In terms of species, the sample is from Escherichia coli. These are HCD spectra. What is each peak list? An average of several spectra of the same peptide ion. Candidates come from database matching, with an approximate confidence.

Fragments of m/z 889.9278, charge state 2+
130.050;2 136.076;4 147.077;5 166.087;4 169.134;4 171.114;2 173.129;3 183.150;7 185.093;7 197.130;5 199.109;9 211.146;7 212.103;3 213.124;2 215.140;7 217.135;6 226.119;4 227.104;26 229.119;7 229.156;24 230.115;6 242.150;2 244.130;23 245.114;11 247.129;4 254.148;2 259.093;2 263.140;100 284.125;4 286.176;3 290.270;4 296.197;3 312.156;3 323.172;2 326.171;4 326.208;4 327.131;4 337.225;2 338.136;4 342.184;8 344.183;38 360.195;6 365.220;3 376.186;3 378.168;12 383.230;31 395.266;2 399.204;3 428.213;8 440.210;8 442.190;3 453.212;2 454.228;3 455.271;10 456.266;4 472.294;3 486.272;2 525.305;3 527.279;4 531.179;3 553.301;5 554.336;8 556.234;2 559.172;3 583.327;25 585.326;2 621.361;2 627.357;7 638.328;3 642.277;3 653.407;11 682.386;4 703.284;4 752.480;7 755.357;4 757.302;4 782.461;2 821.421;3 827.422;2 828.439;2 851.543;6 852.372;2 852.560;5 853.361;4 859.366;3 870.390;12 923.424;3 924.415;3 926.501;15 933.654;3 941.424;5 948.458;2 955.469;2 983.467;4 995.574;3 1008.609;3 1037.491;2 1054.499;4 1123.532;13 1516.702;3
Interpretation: IPDNISDDLASIFDPF
Estimated probability: 99%
PTMs: none | Monoisotopic mass: 1777.8410 Da | Backbone bonds with an ion: 12 of 15 | Order taken from the database: I1-P2, S6-D7, I12-F13
Peaks accounted for: 166.087: y_1, 183.150: a_2, 211.146: b_2, 263.140: y_2, 326.171: b_3, 327.131: internal-PDN, 376.186: internal-IFD, 378.168: y_3, 440.210: b_4, 525.305: a_5, 553.301: b_5, 638.328: y_5, 642.277: internal-PDNISD, 755.357: b_7, 852.372: b_8-H2O, 853.361: b_8-NH3, 870.390: b_8, 955.469: a_9, 983.467: b_9, 1037.491: b_10-NH3, 1054.499: b_10, 1123.532: b_11-H2O, 1516.702: b_14